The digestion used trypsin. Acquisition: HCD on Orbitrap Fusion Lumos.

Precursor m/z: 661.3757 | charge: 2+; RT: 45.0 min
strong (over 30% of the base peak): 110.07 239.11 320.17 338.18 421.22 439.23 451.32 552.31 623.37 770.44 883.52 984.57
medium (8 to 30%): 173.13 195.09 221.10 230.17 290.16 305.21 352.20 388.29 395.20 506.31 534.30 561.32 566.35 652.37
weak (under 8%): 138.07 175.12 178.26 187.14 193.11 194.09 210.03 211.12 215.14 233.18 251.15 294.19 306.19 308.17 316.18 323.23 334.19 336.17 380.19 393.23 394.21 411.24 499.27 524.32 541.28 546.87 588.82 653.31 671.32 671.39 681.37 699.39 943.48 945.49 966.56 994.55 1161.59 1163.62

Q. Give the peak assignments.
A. y1 +K[TMTpro] 451.32; y2 +D 566.35; y3 +G 623.37; y4 +F 770.44; y5 +L 883.52; y6 +T 984.57; y7^2 +H 561.32; b3 +SLH 338.18; b4 +T 439.23; b5 +L 552.31; b6 +F 699.39; y6-H2O 966.56; b3-H2O 320.17; b4-H2O 421.22; b5-H2O 534.30; b6-H2O 681.37; a2 173.13; a4 411.24; a5 524.32; a6 671.39; parent-H2O^2 652.37; internal-TL-CO 187.14; internal-HT-CO 211.12; internal-TL 215.14; internal-HT-H2O 221.10; internal-HT 239.11; internal-LH 251.15; internal-LHT-H2O 334.19; internal-LHT 352.20; internal-HTLF 499.27; immonium H 110.07; tag ion 305.21

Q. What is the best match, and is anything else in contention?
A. SLHTLFGDK[TMTpro]
How sure: 0.99

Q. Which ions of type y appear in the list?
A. y1, y2, y3, y4, y5, y6 and y7.

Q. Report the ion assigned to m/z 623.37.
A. Identity of m/z 623.37: y3 - the last 3 residues (GDK), charge 1+.

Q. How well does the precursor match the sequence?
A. Taking 661.3754 as the calculated m/z, the error equals +0.5 ppm.

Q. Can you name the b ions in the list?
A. b3, b4, b5 and b6.